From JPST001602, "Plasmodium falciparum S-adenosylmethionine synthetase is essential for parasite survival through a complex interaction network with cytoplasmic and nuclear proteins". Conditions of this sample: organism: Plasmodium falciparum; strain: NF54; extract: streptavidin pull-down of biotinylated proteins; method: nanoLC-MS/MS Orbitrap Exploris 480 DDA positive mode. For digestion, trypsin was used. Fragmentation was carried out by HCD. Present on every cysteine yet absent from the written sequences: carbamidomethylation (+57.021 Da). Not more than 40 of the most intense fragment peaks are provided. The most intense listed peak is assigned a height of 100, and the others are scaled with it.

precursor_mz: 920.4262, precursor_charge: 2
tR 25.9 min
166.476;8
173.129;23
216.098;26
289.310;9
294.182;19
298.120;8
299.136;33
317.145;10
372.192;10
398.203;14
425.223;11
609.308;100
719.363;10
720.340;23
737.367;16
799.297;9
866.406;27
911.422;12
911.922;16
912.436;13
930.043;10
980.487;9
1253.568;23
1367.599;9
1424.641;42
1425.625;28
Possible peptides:
1. QSTVGNCNIEQPSMFK (prob. 99%)
Modifications: only the fixed ones; Molecular formula: C76H122N22O27S2; Calculated mass: 1838.8291 Da; Precursor error: +4.7 ppm; Matched intensity: 74%; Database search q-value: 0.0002; Precursor neutral mass: 1838.838 Da
Interpreted peaks: 216.098 = b2; 294.182 = y2; 299.136 = b3-H2O; 317.145 = b3; 398.203 = b4-H2O; 425.223 = y3; 609.308 = y5; 720.340 = y6-NH3; 737.367 = y6; 866.406 = y7; 911.422 = p-H2O 2+; 911.922 = p-H2O 2+ 13C; 1253.568 = y10; 1367.599 = y11; 1424.641 = y12